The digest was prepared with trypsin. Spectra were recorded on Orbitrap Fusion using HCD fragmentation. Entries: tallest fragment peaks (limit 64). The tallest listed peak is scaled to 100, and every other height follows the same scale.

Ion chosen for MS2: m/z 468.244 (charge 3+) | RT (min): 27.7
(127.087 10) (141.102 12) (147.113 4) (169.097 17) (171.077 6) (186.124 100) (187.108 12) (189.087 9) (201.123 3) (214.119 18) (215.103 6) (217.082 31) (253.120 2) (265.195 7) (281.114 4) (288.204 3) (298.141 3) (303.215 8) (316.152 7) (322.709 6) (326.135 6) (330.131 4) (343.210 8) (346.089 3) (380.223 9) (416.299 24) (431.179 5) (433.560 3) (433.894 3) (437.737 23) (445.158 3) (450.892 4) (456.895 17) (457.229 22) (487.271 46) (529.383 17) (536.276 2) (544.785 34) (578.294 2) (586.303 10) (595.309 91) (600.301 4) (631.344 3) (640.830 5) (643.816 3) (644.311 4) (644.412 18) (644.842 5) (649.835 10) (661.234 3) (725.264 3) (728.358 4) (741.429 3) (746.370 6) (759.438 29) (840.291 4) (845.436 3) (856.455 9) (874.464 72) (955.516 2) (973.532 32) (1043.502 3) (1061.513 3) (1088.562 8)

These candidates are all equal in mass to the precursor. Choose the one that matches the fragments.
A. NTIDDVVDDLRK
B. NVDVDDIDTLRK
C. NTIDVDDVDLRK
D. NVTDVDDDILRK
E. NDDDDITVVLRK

D, that is, NVTDVDDDILRK. The number of matched b and y ions is 4 for A, 6 for B, 4 for C, 18 for D and 4 for E.

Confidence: confident
Peak identities:
ion	m/z
y1	147.113
y2	303.215
y3	416.299
y4	529.383
y4^2	265.195
y5	644.412
y5^2	322.709
y6	759.438
y6^2	380.223
y7	874.464
y7^2	437.737
y8	973.532
y8^2	487.271
y9	1088.562
y9^2	544.785
y10^2	595.309
y11^2	644.842
b2	214.119
y6-H2O	741.429
y7-H2O	856.455
y8-H2O	955.516
y9-NH3^2	536.276
y10-H2O^2	586.303
b3-NH3	298.141
a2	186.124
int. DV-CO	187.108
int. TD-CO	189.087
int. VT	201.123
int. DV	215.103
int. TD	217.082
int. VTD	316.152
int. DVD	330.131
int. DDD	346.089
int. TDVD	431.179
int. DVDD	445.158
int. DDIL	457.229